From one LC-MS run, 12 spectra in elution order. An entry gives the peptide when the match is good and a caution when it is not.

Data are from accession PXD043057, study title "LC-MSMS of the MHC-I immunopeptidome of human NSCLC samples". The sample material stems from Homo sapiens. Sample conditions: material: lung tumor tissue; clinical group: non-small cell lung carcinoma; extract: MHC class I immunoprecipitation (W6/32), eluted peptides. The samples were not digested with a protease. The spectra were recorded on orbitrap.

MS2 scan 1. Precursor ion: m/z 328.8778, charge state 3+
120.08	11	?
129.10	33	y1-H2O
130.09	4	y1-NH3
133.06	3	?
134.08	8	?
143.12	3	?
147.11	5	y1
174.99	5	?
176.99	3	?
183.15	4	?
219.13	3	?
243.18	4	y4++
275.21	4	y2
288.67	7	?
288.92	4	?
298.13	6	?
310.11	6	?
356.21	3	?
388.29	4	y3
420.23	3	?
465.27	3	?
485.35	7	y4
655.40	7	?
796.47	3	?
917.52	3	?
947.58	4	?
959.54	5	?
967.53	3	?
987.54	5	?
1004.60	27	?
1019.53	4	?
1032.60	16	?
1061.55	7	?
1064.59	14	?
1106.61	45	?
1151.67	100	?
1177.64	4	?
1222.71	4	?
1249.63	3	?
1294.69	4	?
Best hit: KGKDAPIKK, 65% or KVQGSPLKK, 25%
More than one peptide fits the precursor and some of the fragments.
Neutral mass: 983.612 Da

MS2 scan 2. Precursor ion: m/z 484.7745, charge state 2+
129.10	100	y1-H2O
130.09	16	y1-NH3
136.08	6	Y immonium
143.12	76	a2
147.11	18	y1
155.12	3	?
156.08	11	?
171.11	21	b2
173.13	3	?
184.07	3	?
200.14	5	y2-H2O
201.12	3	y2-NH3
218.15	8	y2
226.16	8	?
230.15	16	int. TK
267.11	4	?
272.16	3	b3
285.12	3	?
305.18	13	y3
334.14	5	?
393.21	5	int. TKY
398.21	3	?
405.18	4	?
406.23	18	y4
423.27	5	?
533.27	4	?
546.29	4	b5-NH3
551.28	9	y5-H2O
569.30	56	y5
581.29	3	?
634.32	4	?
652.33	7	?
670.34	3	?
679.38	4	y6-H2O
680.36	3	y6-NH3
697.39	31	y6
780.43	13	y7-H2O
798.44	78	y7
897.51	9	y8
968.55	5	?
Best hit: AVTKYTSAK, 99%
Modifications: none
Neutral mass: 967.534 Da

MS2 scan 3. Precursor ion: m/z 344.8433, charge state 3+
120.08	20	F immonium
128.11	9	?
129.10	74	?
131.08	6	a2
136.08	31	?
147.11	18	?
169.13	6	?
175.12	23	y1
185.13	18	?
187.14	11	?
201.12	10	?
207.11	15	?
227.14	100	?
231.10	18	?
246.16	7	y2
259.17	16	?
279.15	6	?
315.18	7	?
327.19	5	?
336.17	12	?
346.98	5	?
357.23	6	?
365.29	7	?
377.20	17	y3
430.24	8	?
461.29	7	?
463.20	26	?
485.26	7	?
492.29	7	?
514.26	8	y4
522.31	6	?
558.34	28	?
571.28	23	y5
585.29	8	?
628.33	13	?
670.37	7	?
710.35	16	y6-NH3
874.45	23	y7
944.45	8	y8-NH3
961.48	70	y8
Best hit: ASFRGHMAR, 99%
Modifications: none
Neutral mass: 1031.508 Da

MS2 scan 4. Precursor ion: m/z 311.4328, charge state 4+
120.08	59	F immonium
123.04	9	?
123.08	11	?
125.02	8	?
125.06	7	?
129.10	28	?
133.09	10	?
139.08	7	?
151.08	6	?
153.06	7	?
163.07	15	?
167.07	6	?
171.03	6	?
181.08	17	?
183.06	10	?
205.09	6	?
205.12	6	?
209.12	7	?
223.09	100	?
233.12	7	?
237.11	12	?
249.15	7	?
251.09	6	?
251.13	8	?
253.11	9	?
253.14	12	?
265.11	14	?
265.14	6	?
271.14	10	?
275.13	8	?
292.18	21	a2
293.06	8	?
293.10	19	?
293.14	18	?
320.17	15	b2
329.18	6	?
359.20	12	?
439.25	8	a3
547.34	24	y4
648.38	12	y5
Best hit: RYFKTPRKF, 90%
Modifications: none
Neutral mass: 1241.702 Da

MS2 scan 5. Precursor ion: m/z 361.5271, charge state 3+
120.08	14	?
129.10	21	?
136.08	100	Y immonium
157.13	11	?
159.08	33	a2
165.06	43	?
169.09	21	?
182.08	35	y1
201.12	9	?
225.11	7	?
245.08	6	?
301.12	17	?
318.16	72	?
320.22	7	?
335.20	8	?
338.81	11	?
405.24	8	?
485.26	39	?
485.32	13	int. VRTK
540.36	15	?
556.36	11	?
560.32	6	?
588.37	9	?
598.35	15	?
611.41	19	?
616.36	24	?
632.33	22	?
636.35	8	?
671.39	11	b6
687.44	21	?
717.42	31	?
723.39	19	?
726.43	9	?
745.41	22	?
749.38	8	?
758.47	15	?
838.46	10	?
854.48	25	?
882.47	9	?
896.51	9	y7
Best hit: DAVRTKMVY, 90%
Modifications: none
Neutral mass: 1081.559 Da

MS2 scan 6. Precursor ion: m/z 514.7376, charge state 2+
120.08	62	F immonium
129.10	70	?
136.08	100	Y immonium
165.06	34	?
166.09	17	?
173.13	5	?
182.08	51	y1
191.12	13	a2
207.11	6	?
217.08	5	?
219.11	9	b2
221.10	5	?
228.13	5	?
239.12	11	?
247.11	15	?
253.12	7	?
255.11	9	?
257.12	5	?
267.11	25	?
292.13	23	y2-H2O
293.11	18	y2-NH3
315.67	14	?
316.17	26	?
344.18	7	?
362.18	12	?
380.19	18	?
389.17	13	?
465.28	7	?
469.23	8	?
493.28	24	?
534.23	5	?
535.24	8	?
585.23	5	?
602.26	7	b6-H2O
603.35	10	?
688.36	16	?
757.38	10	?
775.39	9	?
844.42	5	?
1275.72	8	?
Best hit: FAENGTVQY, 90%
Modifications: none
Neutral mass: 1027.461 Da

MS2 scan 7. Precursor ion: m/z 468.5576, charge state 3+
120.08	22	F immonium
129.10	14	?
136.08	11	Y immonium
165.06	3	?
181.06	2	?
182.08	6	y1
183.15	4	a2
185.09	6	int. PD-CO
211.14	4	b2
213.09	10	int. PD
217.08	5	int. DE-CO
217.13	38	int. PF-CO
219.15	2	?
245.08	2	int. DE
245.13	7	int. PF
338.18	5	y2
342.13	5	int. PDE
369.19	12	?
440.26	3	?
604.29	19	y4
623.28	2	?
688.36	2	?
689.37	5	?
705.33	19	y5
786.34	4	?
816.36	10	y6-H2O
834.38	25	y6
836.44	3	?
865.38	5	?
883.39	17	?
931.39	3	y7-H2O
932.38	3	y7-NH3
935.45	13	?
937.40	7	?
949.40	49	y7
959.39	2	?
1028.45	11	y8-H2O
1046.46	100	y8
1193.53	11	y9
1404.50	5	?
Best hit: LPFPDETHERY, 99%
Modifications: none
Neutral mass: 1402.651 Da

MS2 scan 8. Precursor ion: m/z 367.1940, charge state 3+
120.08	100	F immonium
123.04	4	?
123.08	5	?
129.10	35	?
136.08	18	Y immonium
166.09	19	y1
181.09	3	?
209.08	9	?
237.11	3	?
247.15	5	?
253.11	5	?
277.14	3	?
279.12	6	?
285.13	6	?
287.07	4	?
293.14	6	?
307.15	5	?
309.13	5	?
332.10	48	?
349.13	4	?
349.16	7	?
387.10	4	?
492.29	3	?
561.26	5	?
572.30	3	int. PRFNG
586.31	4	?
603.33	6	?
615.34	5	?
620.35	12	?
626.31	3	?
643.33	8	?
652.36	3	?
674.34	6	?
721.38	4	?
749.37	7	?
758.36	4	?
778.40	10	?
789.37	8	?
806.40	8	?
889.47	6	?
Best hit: KYAPRFNGF, 55%
Neutral mass: 1098.560 Da

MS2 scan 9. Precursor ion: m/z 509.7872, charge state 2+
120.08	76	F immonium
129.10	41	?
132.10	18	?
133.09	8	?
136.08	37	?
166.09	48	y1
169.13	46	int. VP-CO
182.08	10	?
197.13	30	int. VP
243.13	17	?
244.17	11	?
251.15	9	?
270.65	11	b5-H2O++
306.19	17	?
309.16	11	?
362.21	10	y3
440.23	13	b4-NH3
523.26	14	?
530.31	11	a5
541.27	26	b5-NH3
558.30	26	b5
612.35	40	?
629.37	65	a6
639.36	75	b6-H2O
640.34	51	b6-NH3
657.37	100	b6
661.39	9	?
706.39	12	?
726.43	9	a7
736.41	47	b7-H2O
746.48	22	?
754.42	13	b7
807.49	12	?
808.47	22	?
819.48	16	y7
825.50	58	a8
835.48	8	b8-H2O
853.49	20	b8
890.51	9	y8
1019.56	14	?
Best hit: QATRTVPVF, 99%
Modifications: none
Neutral mass: 1017.560 Da

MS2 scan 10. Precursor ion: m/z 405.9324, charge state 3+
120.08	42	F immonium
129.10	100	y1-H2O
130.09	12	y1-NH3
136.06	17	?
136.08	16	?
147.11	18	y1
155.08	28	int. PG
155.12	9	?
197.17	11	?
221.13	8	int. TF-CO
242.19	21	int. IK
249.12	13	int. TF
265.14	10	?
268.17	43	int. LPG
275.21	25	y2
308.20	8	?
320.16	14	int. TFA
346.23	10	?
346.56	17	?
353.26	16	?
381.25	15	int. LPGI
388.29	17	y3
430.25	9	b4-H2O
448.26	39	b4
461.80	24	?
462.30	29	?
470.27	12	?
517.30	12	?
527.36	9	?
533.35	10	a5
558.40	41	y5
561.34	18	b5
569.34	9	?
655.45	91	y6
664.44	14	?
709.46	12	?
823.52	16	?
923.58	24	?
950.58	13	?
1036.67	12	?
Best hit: KTFALPGIIKK, 99%
Modifications: none
Neutral mass: 1214.775 Da

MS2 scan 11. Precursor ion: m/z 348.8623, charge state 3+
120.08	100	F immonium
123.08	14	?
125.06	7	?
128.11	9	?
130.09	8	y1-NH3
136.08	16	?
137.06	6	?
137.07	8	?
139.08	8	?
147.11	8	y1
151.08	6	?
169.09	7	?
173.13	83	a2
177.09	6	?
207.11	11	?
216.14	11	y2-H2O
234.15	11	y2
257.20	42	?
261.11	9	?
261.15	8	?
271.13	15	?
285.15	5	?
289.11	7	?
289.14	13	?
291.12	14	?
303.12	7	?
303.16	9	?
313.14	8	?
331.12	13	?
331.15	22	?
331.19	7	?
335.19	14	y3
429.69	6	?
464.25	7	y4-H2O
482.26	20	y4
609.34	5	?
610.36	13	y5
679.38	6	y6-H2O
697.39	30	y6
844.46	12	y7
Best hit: SIFSKFTSK, 99%
Modifications: none
Neutral mass: 1043.565 Da

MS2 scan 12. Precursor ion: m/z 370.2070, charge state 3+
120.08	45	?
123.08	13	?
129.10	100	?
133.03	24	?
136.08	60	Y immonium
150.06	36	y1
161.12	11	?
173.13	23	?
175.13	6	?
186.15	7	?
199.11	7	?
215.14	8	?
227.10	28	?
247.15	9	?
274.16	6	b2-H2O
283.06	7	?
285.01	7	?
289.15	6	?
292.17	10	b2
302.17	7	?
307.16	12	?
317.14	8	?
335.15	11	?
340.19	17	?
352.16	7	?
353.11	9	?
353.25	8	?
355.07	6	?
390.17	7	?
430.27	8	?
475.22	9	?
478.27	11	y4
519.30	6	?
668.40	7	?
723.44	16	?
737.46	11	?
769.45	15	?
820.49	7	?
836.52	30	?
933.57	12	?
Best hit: KYPEIKSLM, 90%
Modifications: none
Neutral mass: 1107.599 Da